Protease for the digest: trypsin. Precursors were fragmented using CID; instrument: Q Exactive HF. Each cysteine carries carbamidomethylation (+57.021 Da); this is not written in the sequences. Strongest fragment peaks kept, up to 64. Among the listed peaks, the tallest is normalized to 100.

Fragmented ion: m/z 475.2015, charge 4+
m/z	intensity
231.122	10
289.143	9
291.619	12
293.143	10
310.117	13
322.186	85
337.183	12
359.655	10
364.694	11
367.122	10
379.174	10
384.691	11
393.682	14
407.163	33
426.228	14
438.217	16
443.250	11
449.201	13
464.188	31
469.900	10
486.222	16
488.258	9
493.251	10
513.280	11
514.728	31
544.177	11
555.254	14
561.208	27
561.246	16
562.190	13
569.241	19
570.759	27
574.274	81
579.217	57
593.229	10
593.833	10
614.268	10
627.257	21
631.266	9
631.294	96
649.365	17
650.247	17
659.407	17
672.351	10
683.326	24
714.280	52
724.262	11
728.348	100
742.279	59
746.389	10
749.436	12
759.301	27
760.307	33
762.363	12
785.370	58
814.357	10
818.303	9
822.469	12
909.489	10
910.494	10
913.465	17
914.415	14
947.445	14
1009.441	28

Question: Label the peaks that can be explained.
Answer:
* 310.117 = internal-HGD
* 322.186 = y2
* 379.174 = a4
* 407.163 = b4
* 449.201 = y8-NH3 2+
* 464.188 = b5
* 486.222 = y9 2+
* 514.728 = y10 2+
* 561.208 = b6-H2O
* 574.274 = y4
* 579.217 = b6
* 614.268 = y5-NH3
* 631.294 = y5
* 714.280 = a7
* 724.262 = b7-H2O
* 728.348 = y6
* 742.279 = b7
* 785.370 = y7
* 914.415 = y8

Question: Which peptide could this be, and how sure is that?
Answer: DGPHGDYQGGEGPGHDFR (confidence 0.99)

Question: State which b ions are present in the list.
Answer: b4, b5, b6 and b7.

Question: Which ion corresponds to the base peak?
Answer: m/z 728.348 represents y6, namely the last 6 residues (PGHDFR), charge 1+.

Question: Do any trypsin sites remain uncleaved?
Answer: No site was missed.